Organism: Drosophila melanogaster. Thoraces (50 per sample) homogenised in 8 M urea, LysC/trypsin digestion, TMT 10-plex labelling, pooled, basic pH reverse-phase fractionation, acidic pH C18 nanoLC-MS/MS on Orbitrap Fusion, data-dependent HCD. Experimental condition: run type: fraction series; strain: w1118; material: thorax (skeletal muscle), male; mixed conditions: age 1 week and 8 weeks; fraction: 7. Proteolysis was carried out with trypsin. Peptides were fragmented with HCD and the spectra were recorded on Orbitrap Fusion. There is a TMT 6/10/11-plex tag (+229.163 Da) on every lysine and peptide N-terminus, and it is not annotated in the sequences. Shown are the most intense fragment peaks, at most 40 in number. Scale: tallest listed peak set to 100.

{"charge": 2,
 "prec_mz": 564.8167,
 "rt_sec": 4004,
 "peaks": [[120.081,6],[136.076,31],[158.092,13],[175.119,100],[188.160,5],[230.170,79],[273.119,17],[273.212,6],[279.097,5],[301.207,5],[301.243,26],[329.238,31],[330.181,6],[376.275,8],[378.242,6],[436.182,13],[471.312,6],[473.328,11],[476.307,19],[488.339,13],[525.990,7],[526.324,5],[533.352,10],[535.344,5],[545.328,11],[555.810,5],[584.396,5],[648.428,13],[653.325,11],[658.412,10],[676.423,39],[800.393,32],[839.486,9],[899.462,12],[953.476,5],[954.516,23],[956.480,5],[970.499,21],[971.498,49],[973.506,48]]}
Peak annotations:
175.119  y1
230.170  whole tag
676.423  b4
800.393  y6
136.076  Y immonium
329.238  b1
301.243  a1
954.516  b6
476.307  b2
273.119  y2-NH3
648.428  a4
436.182  y3-NH3
158.092  y1-NH3
653.325  y5
545.328  b3-H2O
658.412  b4-H2O
839.486  b5
120.081  F immonium
535.344  a3
279.097  int YD
555.810  precursor-H2O(2+)
Rank 1: VFSLYDR (0.95)
PTMs: only the fixed ones
Error: +0.9 ppm
Cleavages seen: 5 of 6
Order not shown by the fragments: S3-L4